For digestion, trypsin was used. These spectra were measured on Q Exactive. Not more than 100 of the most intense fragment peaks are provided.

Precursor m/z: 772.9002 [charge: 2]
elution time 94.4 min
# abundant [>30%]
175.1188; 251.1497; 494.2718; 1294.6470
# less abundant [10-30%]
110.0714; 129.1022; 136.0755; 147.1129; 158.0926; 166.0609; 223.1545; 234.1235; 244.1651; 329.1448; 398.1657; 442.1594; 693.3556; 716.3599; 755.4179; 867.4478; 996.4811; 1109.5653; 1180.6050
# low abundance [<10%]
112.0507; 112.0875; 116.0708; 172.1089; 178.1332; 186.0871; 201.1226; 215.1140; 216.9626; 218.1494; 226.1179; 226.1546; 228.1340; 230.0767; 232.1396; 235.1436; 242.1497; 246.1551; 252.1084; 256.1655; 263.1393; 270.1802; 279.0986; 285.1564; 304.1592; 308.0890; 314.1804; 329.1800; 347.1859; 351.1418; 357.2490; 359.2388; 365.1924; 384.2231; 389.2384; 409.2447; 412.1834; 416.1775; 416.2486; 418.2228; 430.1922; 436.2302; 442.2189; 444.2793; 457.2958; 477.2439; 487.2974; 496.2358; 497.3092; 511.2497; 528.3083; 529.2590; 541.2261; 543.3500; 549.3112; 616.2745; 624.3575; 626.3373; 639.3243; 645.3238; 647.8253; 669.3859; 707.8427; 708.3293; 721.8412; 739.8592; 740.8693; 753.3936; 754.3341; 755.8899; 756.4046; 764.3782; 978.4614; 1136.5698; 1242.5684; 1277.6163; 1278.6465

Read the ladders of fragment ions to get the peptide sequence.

From precursor m/z 772.9002 and charge 2+, the neutral mass comes to 1543.786 Da.

y ions: C-terminus first, starting mass water plus a proton (19.018):
y1 175.1188: +156.1010 = R
y2 246.1551: +71.0363 = A
y3 359.2388: +113.0837 = L/I
y4 487.2974: +128.0586 = Q
y5 624.3575: +137.0601 = H
y6 753.3936: +129.0361 = E
y7 867.4478: +114.0542 = N
y8 996.4811: +129.0333 = E
y9 1109.5653: +113.0842 = L/I
y10 1180.6050: +71.0397 = A
y11 1294.6470: +114.0420 = N
Interval from the last y ion to the full peptide (MH+): 250.15 = maybe H + L/I; order not shown

For the b series, read from the N-terminus and start from a proton (1.007):
b2 251.1497: +250.1424 = maybe H + L/I; order not shown
b3 365.1924: +114.0427 = N
b4 436.2302: +71.0378 = A
b5 549.3112: +113.0810 = L/I

These singly charged ions give only part of the sequence: <250.1424>NALENEHQLAR. Any L could be I.

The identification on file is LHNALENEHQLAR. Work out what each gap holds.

LH weighs 250.143, for the gap of 250.1424.
Total: 1543.786 Da calculated, 1543.786 Da from the precursor.

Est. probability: 0.99
Ion assignments: 251.1497 is b2, 1294.6470 is y11, 175.1188 is y1, 110.0714 is imm. H, 1180.6050 is y10, 716.3599 is y12^2+, 996.4811 is y8, 1109.5653 is y9, 867.4478 is y7, 223.1545 is a2, 158.0926 is y1-NH3, 365.1924 is b3, 624.3575 is y5, 436.2302 is b4, 647.8253 is y11^2+, 764.3782 is precursor-NH3^2+, 707.8427 is y12-NH3^2+, 347.1859 is b3-H2O, 246.1551 is y2, 487.2974 is y4, 549.3112 is b5, 359.2388 is y3, 1277.6163 is y11-NH3, 753.3936 is y6, 112.0875 is imm. R-NH3, 418.2228 is b4-H2O, 978.4614 is y8-H2O